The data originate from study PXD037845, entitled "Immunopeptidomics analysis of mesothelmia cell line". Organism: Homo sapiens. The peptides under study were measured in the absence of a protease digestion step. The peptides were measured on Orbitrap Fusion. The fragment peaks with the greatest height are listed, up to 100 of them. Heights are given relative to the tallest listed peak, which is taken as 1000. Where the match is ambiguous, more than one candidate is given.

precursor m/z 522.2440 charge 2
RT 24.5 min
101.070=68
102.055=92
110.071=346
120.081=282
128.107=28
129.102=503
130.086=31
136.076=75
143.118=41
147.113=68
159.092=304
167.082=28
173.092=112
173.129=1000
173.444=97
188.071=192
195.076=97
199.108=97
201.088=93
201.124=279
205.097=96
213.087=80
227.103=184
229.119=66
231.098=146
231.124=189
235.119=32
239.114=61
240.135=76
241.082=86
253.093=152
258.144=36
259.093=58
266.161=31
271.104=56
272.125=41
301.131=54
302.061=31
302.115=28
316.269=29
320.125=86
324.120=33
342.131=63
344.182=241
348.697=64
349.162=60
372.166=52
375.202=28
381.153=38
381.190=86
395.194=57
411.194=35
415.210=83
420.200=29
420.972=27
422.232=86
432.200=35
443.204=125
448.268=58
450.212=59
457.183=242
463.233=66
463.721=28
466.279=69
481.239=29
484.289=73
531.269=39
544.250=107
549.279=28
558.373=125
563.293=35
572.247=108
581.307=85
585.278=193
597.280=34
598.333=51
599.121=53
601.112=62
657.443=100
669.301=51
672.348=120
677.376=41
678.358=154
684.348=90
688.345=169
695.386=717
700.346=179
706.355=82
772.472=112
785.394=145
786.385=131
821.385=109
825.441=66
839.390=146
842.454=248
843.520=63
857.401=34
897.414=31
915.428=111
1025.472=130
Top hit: EETVKHDW [0.99]
Molecular formula: C46H66N12O16; Calculated monoisotopic mass: 1042.4720 Da; Mass error: +1.4 ppm; Backbone bonds with an ion: 6 of 7; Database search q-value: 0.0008; Species: Homo sapiens; Measured neutral mass: 1042.473 Da; Order not fixed by the main ion series: none
What each peak is: 102.06 a1 | 110.07 Imm-H | 159.09 Imm-W | 205.10 y1 | 231.10 a2 | 241.08 b2-H2O | 259.09 b2 | 302.12 y2-H2O | 320.13 y2 | 342.13 b3-H2O | 381.19 int KHD | 411.19 b7-H2O 2+ | 420.20 b7 2+ | 457.18 y3 | 466.28 int TVKH | 585.28 y4 | 684.35 y5 | 706.36 b6-H2O | 785.39 y6 | 821.39 b7-H2O | 839.39 b7 | 897.41 y7-NH3
Likely interfering peptide: TVFPNHTVK (2+, m/z 521.79): 147.11 y1 | 201.12 b2 | 484.29 y4 | 598.33 y5 | 695.39 y6 | 842.45 y7